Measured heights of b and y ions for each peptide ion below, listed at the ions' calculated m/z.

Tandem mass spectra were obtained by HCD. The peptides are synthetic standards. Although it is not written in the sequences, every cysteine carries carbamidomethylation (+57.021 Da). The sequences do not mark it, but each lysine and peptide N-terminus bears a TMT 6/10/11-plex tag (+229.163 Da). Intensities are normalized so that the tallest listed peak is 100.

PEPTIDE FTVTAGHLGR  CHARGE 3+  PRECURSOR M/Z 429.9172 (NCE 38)
"478.286","100" <b2>
"345.224","64" <y3>
"539.305","45" <y5>
"377.239","42" <b1>
"577.355","39" <b3>
"241.645","37" <y4(2+)>
"610.342","31" <y6>
"232.140","30" <y2>
"175.119","24" <y1>
"482.283","19" <y4>
"678.402","19" <b4>
"711.390","18" <y7>
"270.156","14" <y5(2+)>
"806.461","12" <b6>
"305.675","8" <y6(2+)>
"749.440","6" <b5>
"356.198","3" <y7(2+)>
"911.506","2" <y9>
"810.458","1" <y8>

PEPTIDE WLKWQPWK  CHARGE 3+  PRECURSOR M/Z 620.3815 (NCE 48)
"376.276","100" <y1>
"416.250","86" <b1>
"659.408","85" <y3>
"562.355","43" <y2>
"529.334","42" <b2>
"443.799","35" <b3(2+)>
"536.839","11" <b4(2+)>
"886.591","8" <b3>
"600.868","7" <b5(2+)>
"787.466","4" <y4>
"973.546","3" <y5>
"722.447","2" <y7(2+)>

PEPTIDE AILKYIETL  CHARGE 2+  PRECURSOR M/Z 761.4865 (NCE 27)
"645.415","100" <b7(2+)>
"695.939","66" <b8(2+)>
"580.894","60" <b6(2+)>
"524.352","17" <b5(2+)>
"442.820","13" <b4(2+)>
"301.207","12" <b1>
"414.291","12" <b2>
"1108.682","9" <y7>
"527.375","6" <b3>
"1221.766","6" <y8>
"995.597","5" <y6>
"233.150","2" <y2>
"362.192","2" <y3>
"638.340","1" <y5>

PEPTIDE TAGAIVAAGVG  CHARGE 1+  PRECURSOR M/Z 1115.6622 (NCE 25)
"742.466","100" <b6>
"884.540","96" <b8>
"1040.630","96" <b10>
"813.503","88" <b7>
"643.398","78" <b5>
"941.562","52" <b9>
"530.314","32" <b4>
"402.255","12" <b2>
"331.218","7" <b1>
"459.276","5" <b3>
"473.272","1" <y6>

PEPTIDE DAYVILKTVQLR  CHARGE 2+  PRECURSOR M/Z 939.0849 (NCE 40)
"345.197","100" <b1>
"579.298","96" <b3>
"678.366","80" <b4>
"416.234","75" <b2>
"175.119","56" <y1>
"791.450","48" <b5>
"681.924","27" <b8(2+)>
"1199.804","26" <y8>
"631.400","24" <b7(2+)>
"795.487","24" <b10(2+)>
"616.378","22" <y5>
"904.534","21" <b6>
"1086.720","21" <y7>
"731.458","17" <b9(2+)>
"515.330","15" <y4>

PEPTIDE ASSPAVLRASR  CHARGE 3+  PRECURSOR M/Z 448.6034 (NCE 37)
"475.271","100" <b3>
"643.361","71" <b5>
"585.346","68" <b10(2+)>
"175.119","27" <y1>
"333.188","22" <y3>
"388.239","17" <b2>
"435.269","16" <y8(2+)>
"742.430","16" <b6>
"522.301","14" <y10(2+)>
"301.207","10" <b1>
"478.785","7" <y9(2+)>
"869.532","7" <y8>
"262.151","6" <y2>
"506.311","5" <b8(2+)>
"301.690","3" <y5(2+)>
"602.373","3" <y5>
"701.442","3" <y6>
"855.514","3" <b7>
"351.224","2" <y6(2+)>
"489.289","2" <y4>
"772.479","2" <y7>
"541.830","1" <b9(2+)>
"956.564","1" <y9>
"1043.596","1" <y10>

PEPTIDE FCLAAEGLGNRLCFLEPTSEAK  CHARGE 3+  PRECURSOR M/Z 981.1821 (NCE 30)
"982.527","100" <y15(2+)>
"861.488","38" <y6>
"1041.029","25" <b16(2+)>
"376.276","12" <y1>
"976.508","12" <b15(2+)>
"1011.038","12" <y16(2+)>
"1283.635","12" <b21(2+)>